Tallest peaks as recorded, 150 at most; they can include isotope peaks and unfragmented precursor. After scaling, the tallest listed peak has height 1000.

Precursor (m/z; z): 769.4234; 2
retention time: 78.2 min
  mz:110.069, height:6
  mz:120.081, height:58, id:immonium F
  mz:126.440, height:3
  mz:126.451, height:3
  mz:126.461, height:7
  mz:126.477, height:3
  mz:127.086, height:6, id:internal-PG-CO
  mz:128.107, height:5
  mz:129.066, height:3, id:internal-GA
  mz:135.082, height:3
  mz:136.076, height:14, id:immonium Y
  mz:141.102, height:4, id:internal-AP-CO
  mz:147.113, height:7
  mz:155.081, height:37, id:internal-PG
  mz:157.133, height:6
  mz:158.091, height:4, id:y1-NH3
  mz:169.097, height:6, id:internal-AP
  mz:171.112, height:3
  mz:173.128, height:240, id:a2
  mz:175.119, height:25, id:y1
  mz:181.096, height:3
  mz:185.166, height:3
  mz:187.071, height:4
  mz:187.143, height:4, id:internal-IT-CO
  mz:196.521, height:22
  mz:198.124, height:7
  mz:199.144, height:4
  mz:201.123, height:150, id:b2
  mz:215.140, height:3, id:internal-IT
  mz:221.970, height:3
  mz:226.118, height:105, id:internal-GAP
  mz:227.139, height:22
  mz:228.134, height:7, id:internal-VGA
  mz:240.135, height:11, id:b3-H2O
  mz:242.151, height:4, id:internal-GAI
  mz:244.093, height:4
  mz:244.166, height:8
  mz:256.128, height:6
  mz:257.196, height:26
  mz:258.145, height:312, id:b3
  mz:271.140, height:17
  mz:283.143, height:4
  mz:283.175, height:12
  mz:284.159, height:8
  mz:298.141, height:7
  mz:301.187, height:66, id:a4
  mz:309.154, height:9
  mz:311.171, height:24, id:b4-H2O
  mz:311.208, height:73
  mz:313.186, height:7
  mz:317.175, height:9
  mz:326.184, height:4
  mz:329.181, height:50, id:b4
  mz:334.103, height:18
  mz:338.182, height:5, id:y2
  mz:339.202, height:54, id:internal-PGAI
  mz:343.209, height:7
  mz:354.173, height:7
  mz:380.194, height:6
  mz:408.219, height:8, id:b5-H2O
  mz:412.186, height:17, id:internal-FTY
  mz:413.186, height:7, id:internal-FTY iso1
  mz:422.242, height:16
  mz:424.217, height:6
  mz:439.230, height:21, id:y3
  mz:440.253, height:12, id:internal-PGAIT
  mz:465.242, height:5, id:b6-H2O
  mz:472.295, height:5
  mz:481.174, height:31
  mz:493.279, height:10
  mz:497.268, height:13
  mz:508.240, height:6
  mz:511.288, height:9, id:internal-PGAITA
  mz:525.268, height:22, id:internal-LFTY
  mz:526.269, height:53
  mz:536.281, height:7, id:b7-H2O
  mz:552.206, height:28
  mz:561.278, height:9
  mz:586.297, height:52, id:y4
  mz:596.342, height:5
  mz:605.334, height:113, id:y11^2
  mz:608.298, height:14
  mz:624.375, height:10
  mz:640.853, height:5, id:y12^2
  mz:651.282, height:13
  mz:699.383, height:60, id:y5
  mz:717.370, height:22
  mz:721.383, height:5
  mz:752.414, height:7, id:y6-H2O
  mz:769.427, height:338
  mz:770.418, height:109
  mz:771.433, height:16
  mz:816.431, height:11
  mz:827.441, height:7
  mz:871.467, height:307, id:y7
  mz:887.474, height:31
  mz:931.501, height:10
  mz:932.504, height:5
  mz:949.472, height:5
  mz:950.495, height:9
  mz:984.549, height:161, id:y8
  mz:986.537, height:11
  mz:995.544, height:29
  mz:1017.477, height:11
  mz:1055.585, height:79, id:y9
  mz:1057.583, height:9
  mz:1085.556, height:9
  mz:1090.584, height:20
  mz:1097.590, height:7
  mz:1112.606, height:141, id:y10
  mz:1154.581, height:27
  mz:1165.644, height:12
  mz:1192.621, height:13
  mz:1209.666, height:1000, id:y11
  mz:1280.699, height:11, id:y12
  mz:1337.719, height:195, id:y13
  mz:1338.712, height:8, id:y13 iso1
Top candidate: TVGAPGAITALFTYR - 99%
Modified residues: none
Calculated mass: 1536.8300 Da
Bonds covered: 12 of 14
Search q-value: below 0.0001
Organism: Sordaria macrospora

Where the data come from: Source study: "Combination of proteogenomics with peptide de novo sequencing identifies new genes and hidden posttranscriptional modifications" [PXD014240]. The sample analysed here came from Sordaria macrospora. Recorded for this sample: strain: R19027 (wild type); genotype: wild type; genome: PRJNA391581; material: mycelium; time: 7 days; medium: BMM liquid medium; method: trypsin digestion, pH 8. Digestion: trypsin.